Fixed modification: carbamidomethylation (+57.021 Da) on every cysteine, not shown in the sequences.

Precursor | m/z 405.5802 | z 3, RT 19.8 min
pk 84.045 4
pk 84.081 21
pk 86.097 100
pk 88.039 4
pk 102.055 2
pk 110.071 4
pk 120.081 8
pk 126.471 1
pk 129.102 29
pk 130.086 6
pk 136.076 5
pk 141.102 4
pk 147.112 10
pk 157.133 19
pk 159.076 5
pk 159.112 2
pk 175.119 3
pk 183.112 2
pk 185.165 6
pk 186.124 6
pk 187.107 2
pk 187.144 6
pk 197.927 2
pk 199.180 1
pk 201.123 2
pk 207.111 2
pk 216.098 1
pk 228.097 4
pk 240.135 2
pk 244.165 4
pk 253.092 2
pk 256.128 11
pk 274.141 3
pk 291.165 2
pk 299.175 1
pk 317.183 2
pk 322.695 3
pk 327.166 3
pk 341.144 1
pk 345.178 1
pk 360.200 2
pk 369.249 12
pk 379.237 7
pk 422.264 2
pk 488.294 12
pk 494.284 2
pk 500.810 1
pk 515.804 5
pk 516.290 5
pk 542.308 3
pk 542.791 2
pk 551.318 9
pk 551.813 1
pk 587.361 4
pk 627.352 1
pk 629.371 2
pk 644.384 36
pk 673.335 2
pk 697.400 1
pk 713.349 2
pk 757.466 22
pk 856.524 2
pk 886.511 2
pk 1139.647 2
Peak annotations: y1 +K at 147.112, y4 +GQR at 488.294, y5 +V at 587.361, y6 +G at 644.384, y6++ at 322.695, y7 +L at 757.466, y7++ at 379.237, y10++ +SSV at 515.804, y11++ +A at 551.318, y1-H2O at 129.102, y1-NH3 at 130.086, y6-NH3 at 627.352, a2 at 157.133, a3 at 244.165, int AS at 159.076, int SV-CO at 159.112, int SV at 187.107, int SSV-H2O at 256.128, int SSV at 274.141, int ASSV at 345.178, int VLGV at 369.249, Imm-Q-NH3 at 84.045, Imm-K-NH3 at 84.081, Imm-L/I at 86.097
ID: LASSVLGVGQRK
Posterior probability: 99%
Explained intensity: 75% | Bonds covered: 7 of 11 | Protein: Ribosomal protein L19 (SMACR_12706, A0A8S8ZZE1) | Location: 10-21

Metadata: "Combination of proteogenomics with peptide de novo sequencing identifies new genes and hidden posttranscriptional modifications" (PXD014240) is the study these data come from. Biological source: Sordaria macrospora. Recorded for this sample: strain: R19027 (wild type); genotype: wild type; genome: PRJNA391581; material: mycelium; time: 7 days; medium: BMM liquid medium; method: trypsin digestion, pH 8. Protease used: trypsin.